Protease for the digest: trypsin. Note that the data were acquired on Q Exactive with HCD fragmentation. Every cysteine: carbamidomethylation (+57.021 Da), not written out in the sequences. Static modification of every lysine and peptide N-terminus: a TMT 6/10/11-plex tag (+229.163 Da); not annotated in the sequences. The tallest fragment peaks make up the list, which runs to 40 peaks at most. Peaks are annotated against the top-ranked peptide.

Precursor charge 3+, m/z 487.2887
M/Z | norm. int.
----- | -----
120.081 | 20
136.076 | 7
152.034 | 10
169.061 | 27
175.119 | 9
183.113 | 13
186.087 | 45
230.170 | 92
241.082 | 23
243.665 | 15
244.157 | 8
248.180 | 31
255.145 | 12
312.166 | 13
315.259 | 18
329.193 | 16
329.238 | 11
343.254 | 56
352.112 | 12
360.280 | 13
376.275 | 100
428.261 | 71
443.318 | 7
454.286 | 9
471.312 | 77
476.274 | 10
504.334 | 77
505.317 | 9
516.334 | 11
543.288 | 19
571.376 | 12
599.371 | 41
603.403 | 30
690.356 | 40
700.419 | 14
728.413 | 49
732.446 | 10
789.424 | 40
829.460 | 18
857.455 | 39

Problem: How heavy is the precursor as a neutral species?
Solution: 1458.844 Da, calculated as (m/z − 1.00728) × 3.

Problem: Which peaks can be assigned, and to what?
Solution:
ion	m/z
y1 +K	376.275
y2 +Q	504.334
y3 +V	603.403
y4 +E	732.446
b1 +L	343.254
b2 +Q	471.312
b3 +Q	599.371
b4 +E	728.413
b5 +E	857.455
y2-NH3^2	244.157
b2-NH3	454.286
a1	315.259
a2	443.318
a3	571.376
a4	700.419
a5	829.460
whole tag	230.170

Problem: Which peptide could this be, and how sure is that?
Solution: LQQEEVQK
P(correct): 0.99

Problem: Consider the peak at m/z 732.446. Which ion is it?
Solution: Peak m/z 732.446 -> y4: the last 4 residues (EVQK), charge 1+.

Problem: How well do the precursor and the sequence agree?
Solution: The mass error is -0.4 ppm, as the calculated m/z is 487.2889.

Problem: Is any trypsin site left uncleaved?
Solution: No missed cleavages.